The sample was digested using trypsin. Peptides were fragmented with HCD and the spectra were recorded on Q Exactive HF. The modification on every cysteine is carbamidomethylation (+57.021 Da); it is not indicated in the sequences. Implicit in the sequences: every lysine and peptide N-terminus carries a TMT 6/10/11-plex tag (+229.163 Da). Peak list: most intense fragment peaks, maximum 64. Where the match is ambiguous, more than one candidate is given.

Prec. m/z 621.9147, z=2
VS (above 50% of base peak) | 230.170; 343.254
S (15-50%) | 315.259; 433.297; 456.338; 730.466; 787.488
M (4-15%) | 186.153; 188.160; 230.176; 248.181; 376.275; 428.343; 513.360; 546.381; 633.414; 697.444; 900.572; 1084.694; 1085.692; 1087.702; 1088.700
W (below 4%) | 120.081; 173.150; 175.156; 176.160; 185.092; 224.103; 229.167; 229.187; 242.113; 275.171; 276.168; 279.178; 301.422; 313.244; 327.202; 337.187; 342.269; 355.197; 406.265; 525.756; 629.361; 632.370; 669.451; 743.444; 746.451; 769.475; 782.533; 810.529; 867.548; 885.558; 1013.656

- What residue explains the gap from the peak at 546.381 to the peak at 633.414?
  The spacing of 87.033 matches serine (S), whose residue mass is 87.032.

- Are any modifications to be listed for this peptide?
  None to report.

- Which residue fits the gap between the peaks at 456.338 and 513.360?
  That is a gap of 57.022, so it matches glycine (G) (residue mass 57.021).

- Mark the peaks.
  230.170 = tag ion | 343.254 = b1 | 315.259 = a1 | 787.488 = y6 | 433.297 = y2 | 456.338 = b2 | 730.466 = y5 | 900.572 = y7 | 376.275 = y1 | 513.360 = b3 | 546.381 = y3 | 428.343 = a2 | 697.444 = b5 | 633.414 = y4 | 782.533 = a6 | 242.113 = int(GPS) | 810.529 = b6 | 669.451 = a5 | 224.103 = int(GPS-H2O) | 355.197 = int(IGPS) | 769.475 = y6-H2O | 185.092 = int(PS) | 867.548 = b7

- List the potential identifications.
  LIGPSLGK [firm]